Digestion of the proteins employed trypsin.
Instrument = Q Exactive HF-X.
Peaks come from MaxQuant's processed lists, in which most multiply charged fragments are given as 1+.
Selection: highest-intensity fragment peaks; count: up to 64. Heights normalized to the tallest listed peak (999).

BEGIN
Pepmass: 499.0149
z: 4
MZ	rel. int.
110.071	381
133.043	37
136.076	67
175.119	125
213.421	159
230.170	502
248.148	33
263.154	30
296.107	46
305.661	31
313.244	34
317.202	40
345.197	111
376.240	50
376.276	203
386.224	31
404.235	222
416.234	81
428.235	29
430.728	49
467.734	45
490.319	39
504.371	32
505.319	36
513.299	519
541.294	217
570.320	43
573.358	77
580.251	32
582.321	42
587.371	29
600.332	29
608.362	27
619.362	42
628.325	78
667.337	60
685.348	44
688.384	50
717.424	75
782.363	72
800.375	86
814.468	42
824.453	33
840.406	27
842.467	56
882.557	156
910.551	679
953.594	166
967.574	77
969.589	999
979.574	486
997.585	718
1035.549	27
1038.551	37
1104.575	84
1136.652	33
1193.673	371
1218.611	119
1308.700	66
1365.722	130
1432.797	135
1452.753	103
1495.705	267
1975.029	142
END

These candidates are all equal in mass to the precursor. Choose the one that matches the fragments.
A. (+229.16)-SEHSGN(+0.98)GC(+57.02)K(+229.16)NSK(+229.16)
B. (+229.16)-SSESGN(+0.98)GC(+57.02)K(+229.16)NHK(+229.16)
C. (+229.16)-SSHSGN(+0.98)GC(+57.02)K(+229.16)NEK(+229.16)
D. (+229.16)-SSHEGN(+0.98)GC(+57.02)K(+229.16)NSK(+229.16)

Answer: C, (+229.16)-SSHSGN(+0.98)GC(+57.02)K(+229.16)NEK(+229.16). b and y ions with a match: 2 for A, 3 for B, 14 for C and 5 for D.

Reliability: high
Fragment matches: 513.299 is a3, 230.170 is whole tag, 110.071 is imm(H), 1193.673 is y6, 404.235 is b2, 541.294 is b3, 376.276 is y1, 1365.722 is y8, 1452.753 is y9, 800.375 is b6, 628.325 is b4, 782.363 is b6-H2O, 1308.700 is y7, 667.337 is b5-H2O, 376.240 is a2, 685.348 is b5, 619.362 is y3, 317.202 is b1, 133.043 is imm(C(cam)), 505.319 is y2, 1136.652 is y5, 386.224 is b2-H2O, 305.661 is b4-H2O++, 600.332 is a4